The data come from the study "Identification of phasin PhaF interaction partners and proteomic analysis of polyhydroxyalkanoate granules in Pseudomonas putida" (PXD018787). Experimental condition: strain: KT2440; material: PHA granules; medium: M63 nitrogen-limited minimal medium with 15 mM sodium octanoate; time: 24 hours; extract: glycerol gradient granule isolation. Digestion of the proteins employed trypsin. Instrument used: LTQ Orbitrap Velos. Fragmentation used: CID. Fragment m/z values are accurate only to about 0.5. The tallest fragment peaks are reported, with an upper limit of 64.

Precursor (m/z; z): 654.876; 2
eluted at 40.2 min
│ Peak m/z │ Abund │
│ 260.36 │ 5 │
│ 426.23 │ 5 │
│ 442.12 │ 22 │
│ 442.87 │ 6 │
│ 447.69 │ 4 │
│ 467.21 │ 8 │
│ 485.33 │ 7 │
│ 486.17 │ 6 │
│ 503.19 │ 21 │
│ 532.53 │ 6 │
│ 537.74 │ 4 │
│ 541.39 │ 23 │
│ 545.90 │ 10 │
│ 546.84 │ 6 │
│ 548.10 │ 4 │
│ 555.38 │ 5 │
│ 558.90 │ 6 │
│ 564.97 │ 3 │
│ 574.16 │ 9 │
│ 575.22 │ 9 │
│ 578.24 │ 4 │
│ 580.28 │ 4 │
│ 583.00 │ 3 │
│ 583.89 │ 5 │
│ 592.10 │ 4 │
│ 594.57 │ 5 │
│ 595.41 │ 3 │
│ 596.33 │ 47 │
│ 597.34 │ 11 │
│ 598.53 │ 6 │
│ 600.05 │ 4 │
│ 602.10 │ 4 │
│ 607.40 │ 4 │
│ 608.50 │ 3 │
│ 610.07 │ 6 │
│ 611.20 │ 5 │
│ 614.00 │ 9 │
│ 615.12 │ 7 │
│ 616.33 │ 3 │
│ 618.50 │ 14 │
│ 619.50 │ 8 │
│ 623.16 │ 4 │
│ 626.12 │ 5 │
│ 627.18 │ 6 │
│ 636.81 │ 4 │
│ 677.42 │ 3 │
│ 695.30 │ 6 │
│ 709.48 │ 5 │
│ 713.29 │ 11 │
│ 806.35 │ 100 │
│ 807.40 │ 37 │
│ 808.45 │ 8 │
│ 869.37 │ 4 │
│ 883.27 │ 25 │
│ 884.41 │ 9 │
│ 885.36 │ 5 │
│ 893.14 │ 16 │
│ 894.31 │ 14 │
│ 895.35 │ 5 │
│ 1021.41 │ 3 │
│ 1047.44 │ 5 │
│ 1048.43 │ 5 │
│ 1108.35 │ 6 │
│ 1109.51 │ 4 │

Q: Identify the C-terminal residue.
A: K (lysine).

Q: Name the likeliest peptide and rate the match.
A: {"VTSSQPLPGPVVK": "99%"}

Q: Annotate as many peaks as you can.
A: 806.35 is y8, 596.33 is y6, 807.40 is y8+i, 442.12 is y4, 503.19 is b5, 597.34 is y6+i, 713.29 is b7, 545.90 is y11-H2O^2, 695.30 is b7-H2O, 709.48 is y7, 600.05 is b6, 1021.41 is y10

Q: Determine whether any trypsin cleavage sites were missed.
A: No site was missed.

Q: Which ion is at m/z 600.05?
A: m/z 600.05 is assigned as b6, that is, the first 6 residues (VTSSQP), charge 1+.

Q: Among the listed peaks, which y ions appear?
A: y4, y6, y7, y8 and y10.